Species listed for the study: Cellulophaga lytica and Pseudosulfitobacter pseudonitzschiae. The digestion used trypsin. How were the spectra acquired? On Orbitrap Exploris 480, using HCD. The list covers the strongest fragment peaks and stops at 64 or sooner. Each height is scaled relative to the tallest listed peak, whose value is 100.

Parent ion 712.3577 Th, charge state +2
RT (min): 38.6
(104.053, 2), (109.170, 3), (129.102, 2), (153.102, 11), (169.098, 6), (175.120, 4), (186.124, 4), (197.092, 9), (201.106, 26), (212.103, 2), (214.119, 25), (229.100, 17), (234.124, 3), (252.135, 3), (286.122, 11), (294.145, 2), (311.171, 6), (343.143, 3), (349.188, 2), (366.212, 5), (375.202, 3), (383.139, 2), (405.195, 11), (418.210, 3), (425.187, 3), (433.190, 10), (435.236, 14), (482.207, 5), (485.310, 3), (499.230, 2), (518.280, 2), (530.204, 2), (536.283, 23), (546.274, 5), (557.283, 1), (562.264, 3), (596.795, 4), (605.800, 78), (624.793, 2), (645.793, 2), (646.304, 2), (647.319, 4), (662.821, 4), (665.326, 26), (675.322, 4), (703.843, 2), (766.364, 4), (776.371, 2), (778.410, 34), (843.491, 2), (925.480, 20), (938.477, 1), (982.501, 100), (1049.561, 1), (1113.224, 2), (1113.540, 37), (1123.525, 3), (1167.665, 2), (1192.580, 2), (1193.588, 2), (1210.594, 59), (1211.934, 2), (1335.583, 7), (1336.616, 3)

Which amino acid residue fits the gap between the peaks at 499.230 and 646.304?
The distance between the peaks is 147.074, which fits the residue mass of phenylalanine (F), 147.068.

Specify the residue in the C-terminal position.
Arginine, R.

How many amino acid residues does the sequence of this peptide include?
It has 12 residues.

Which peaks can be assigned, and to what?
immonium M	104.053
y1	175.120
a2	186.124
b2-NH3	197.092
internal PM-CO	201.106
internal NP	212.103
b2	214.119
internal PM	229.100
internal PMG	286.122
b3-NH3	294.145
b3	311.171
internal NPM	343.143
y3-NH3	418.210
b4-NH3	425.187
internal PMGF	433.190
y3	435.236
b5-NH3	482.207
b5	499.230
y4	536.283
internal PMGFL	546.274
y10-H2O²⁺	596.795
y10²⁺	605.800
b6	646.304
y5-H2O	647.319
y11²⁺	662.821
y5	665.326
internal PMGFLE	675.322
precursor-NH3²⁺	703.843
y6	778.410
y7	925.480
y8	982.501
y9	1113.540
y10-H2O	1192.580
y10-H2O 13C	1193.588
y10	1210.594

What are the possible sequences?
{"VNPMGFLETPYR": "very high"}

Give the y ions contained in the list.
y1, y3, y4, y5, y6, y7, y8, y9, y10 and y11.